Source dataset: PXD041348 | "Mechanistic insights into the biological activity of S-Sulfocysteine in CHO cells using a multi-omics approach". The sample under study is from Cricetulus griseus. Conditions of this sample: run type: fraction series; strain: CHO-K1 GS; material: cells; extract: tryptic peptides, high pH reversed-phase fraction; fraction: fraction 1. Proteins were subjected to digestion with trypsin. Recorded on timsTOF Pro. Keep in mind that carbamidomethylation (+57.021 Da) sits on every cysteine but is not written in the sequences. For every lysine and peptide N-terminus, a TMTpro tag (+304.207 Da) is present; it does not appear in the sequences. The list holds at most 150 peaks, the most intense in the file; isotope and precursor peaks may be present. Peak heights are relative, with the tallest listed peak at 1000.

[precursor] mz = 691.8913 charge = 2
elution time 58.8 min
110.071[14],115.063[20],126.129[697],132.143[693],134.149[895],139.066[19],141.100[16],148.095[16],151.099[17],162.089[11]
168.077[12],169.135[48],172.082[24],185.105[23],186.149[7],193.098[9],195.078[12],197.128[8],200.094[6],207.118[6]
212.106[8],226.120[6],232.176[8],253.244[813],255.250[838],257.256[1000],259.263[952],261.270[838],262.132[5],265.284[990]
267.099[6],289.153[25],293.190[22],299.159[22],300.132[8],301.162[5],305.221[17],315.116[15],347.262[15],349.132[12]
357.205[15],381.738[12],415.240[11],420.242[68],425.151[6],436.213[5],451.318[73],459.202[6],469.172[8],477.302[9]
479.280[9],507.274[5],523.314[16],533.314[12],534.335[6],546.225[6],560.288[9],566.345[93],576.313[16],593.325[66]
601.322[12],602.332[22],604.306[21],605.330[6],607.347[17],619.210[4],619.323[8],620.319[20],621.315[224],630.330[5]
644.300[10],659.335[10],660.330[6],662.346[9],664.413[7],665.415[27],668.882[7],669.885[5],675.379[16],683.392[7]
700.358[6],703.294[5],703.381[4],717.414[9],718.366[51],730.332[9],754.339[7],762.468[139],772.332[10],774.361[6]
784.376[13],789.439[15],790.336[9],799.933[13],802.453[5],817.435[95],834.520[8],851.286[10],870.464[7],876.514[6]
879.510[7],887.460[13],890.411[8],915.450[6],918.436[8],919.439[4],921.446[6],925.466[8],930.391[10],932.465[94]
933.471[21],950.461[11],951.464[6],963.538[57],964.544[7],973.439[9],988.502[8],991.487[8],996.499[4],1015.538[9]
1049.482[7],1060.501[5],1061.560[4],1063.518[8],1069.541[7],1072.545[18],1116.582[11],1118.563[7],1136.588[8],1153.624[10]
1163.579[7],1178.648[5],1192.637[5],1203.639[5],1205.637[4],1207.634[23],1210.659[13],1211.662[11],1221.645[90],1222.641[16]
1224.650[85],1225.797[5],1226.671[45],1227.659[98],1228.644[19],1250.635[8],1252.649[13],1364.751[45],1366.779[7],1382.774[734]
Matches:
1. DSNPVDK (confidence 0.90)
Modified residues: only the fixed ones
Chemical formula: C47[13C]14H101N11[15N]4O20
Calculated monoisotopic mass: 1381.7698 Da
Backbone bonds with an ion: 6 of 6
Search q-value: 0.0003
Neutral mass: 1381.768 Da
Residues the ladder does not order: none
Fragment assignments: 126.129 tag reporter, 132.143 tag reporter, 134.149 tag reporter, 381.738 y4^2, 420.242 b1, 451.318 y1, 479.280 a2, 507.274 b2, 566.345 y2, 593.325 a3, 621.315 b3, 665.415 y3, 700.358 b4-H2O, 718.366 b4, 762.468 y4, 789.439 a5, 817.435 b5, 876.514 y5, 932.465 b6, 933.471 b6 isotope, 963.538 y6, 964.544 y6 isotope, 1382.774 precursor